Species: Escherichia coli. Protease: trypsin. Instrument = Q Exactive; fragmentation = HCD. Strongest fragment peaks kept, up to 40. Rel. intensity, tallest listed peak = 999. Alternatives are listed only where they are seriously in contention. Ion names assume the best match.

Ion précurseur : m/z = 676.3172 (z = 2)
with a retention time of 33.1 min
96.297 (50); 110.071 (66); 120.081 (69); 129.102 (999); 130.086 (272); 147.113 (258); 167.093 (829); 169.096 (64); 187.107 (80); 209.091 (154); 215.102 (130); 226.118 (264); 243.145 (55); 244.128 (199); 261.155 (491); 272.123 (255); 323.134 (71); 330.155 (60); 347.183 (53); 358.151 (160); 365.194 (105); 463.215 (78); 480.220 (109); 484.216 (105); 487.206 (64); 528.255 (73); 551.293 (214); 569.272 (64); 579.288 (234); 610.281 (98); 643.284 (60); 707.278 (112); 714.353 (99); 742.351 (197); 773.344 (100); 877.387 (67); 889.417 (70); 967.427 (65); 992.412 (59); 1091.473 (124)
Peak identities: 147.113 -> y1 +K | 261.155 -> y2 +N | 463.215 -> y4 +SD | 610.281 -> y5 +F | 773.344 -> y6 +Y | 967.427 -> y7 +H(+57.02) | 484.216 -> y7^2+ | 569.272 -> y9^2+ +GL | 215.102 -> b2 +VD | 272.123 -> b3 +G | 579.288 -> b5 +LH(+57.02) | 742.351 -> b6 +Y | 889.417 -> b7 +F | 1091.473 -> b9 +SD | 129.102 -> y1-H2O | 130.086 -> y1-NH3 | 243.145 -> y2-H2O | 187.107 -> a2 | 244.128 -> a3 | 551.293 -> a5 | 714.353 -> a6 | 330.155 -> H(+57.02)Y-CO internal | 358.151 -> H(+57.02)Y internal | 365.194 -> GLH(+57.02) internal | 480.220 -> DGLH(+57.02) internal | 528.255 -> GLH(+57.02)Y internal | 110.071 -> imm. H | 120.081 -> imm. F
Candidate: VDGLH(+57.02)YFSDNK - 0.90
PTMs: carbamidomethylation on H5
Calculated mass: 1350.6204 Da
Precursor mass error: -0.4 ppm
Intensity explained: 72%
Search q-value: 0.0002
Protein: Outer membrane porin C (ompC, P06996)
Organism: Escherichia coli
Stretches of unproven order: V1-D2, S8-D9